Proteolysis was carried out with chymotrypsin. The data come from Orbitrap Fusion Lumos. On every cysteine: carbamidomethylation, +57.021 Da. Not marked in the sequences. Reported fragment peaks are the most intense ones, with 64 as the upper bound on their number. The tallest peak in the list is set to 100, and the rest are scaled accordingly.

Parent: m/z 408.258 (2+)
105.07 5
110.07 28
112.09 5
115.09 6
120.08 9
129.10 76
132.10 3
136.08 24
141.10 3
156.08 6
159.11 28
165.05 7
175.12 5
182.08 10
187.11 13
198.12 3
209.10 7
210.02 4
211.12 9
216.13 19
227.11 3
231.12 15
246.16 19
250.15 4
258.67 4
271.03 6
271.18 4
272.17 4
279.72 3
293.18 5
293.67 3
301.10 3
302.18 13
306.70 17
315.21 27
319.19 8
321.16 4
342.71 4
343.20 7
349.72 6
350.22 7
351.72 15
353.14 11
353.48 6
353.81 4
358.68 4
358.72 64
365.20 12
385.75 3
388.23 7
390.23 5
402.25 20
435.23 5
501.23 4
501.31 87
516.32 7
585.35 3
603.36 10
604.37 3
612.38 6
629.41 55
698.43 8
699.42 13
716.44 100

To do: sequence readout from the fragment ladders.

The neutral mass is 814.501 Da for the 2+ precursor at m/z 408.258.

With water plus a proton (19.018) as the starting point, the y ladder from the C-terminus reads:
y1 132.10: +113.08 = L/I
y3 402.25: +270.15 = perhaps N + R (order unknown)
y4 501.31: +99.06 = V
y5 629.41: +128.10 = K
y6 716.44: +87.03 = S
From: last y ion; to: whole peptide (MH+); difference: 99.07 = V

From these steps alone: VSKV[270.15 Da]L. L stands for leucine or isoleucine, which have the same mass.

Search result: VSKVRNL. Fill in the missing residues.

The gap of 270.15 is RN, calculated 270.144.
Whole peptide: calculated 814.502 Da, measured 814.501.

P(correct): 99%
Annotated peaks:
132.10  y1
402.25  y3
501.31  y4
629.41  y5
716.44  y6
358.72  y6^2
187.11  b2
342.71  b6^2
612.38  y5-17
306.70  y5-17^2
698.43  y6-18
699.42  y6-17
349.72  y6-18^2
159.11  a2
198.12  internal SK-18
216.13  internal SK
112.09  Imm-R-17